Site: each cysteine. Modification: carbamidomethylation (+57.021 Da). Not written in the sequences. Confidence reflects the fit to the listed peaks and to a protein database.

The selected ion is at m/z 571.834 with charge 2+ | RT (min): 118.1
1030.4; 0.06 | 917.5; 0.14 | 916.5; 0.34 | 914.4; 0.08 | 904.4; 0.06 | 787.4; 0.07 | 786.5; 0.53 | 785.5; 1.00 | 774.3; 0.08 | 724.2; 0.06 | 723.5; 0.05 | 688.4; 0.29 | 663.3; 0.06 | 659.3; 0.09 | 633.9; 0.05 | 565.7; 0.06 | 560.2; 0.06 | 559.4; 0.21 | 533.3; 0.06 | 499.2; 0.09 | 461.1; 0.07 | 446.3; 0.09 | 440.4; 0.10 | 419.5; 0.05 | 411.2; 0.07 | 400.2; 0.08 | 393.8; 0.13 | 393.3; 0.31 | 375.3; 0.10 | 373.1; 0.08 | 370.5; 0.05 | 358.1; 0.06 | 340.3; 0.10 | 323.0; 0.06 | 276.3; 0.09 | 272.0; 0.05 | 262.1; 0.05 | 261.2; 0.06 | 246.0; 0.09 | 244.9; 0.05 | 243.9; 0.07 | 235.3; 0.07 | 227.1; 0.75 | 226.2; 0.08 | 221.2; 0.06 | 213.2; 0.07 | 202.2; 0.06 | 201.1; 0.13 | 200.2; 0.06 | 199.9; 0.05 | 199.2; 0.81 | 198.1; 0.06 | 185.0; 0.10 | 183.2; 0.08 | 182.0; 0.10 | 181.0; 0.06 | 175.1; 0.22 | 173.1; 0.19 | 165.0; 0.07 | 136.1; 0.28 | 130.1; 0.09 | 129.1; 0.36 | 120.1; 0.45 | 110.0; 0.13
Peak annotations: 175.1 y1, 375.3 y3, 446.3 y4, 559.4 y5, 688.4 y6, 785.5 y7, 393.3 y7^2, 916.5 y8, 227.1 b2, 340.3 b3-18, 199.2 a2, 560.2 y5+i, 786.5 y7+i, 917.5 y8+i
Candidate sequences:
1. ILMPELASLR | 0.99
Modifications: none
Calculated mass: 1141.6529 Da
Backbone bonds with an ion: 7 of 9
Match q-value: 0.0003
Protein match: 1-phosphatidylinositol 4,5-bisphosphate phosphodiesterase beta-2 (Plcb2, A3KGF7)
Protein positions: 744-753
Protein's organism: Mus musculus
Measured neutral mass: 1141.653 Da
Order not fixed by the main ion series: S8-L9

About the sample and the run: The biological material was derived from Mus musculus. Proteins were cut into peptides with trypsin. MS2 resolution: low (0.5 m/z tolerance).